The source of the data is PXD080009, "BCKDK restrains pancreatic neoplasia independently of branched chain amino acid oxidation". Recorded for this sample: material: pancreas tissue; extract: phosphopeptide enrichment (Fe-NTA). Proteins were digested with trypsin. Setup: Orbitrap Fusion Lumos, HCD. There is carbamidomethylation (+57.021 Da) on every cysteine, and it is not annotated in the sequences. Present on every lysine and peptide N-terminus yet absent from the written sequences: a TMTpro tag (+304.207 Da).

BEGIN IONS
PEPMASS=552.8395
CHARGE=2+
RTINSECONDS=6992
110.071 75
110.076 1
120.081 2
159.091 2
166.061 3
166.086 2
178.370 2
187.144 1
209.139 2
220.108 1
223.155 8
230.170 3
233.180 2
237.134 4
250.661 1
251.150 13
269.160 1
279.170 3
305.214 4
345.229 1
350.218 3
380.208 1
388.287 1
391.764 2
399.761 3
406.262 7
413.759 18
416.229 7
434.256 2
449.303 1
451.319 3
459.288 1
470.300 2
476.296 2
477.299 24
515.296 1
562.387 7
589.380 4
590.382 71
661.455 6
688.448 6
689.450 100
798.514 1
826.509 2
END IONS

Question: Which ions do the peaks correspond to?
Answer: 166.086: y1; 279.170: y2; 416.229: y3; 515.296: y4; 406.262: b1; 477.299: b2; 590.382: b3; 689.450: b4; 826.509: b5; 413.759: b5++; 470.300: b6++; 459.288: b2-H2O; 449.303: a2; 562.387: a3; 661.455: a4; 798.514: a5; 209.139: VH-CO internal; 223.155: HL-CO internal; 237.134: VH internal; 251.150: HL internal; 350.218: IVH internal; 110.071: immonium H; 120.081: immonium F; 305.214: whole tag

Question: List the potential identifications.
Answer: TAIVHLF
Match confidence: 0.99

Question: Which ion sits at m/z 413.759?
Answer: At m/z 413.759 the ion is b5++, which denotes the first 5 residues (TAIVH), charge 2+.

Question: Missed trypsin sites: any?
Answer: No, none.

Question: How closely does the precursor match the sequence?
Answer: Calculation gives m/z 552.8405, hence an error of -1.7 ppm.

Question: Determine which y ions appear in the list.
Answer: y1, y2, y3 and y4.